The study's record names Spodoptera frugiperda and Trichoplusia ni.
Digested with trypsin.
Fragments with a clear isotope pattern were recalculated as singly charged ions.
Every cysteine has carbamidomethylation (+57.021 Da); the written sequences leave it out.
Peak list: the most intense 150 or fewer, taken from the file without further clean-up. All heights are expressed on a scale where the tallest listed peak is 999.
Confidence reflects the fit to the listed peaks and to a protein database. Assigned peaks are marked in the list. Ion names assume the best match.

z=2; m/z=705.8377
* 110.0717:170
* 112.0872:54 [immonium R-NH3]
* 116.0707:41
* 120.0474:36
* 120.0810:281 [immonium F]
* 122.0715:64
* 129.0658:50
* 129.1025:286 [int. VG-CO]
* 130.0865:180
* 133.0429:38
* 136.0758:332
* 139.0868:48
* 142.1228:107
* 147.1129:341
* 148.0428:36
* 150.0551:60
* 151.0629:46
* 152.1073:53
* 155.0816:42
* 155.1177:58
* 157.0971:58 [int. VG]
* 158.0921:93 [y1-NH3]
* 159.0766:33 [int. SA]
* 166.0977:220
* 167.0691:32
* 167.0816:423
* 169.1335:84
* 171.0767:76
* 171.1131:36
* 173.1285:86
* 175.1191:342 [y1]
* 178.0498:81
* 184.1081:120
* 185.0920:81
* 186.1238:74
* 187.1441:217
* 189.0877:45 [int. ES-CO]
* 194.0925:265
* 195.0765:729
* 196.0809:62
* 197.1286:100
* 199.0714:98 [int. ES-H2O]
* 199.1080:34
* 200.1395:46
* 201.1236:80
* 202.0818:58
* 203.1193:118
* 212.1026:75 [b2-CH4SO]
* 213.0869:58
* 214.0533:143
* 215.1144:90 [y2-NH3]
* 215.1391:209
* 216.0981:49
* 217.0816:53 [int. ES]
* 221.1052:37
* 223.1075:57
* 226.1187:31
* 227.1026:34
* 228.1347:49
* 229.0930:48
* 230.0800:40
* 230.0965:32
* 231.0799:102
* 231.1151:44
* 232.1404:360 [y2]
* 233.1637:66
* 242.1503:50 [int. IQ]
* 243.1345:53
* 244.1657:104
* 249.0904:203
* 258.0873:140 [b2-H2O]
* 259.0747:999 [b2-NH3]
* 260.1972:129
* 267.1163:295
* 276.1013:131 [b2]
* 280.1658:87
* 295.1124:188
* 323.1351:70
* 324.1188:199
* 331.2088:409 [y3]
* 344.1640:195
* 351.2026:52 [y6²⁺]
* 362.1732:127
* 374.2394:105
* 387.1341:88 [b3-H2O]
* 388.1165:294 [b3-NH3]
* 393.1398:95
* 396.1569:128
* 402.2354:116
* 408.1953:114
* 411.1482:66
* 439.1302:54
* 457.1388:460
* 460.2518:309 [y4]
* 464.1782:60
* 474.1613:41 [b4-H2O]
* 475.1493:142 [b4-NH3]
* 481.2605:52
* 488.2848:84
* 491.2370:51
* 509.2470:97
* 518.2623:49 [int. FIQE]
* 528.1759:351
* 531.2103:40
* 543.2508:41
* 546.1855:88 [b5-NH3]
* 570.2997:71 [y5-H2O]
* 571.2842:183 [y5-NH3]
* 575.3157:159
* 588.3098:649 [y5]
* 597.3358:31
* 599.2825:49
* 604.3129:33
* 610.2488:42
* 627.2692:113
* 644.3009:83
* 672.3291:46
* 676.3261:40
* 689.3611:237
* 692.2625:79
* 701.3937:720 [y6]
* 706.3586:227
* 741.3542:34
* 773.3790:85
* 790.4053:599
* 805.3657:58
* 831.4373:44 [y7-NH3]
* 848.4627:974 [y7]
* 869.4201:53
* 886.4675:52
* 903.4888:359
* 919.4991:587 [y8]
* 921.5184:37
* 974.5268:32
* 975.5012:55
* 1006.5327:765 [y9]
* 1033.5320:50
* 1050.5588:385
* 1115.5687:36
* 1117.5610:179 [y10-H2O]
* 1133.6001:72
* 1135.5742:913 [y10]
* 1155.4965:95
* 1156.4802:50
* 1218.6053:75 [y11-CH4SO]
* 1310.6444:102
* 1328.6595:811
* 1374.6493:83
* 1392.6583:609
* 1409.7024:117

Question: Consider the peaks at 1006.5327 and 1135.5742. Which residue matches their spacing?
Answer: Between the peaks lies a gap of 129.0415, matching glutamate (E), for which the residue mass is 129.0426.

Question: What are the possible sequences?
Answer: QM[Oxidation]ESAFIQEVGR
Est. probability: 0.99

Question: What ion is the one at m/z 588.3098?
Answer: Assignment for m/z 588.3098: y5, i.e. the last 5 residues (QEVGR), charge 1+.

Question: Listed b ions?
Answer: b2.

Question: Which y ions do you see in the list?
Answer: y1, y2, y3, y4, y5, y6, y7, y8, y9 and y10.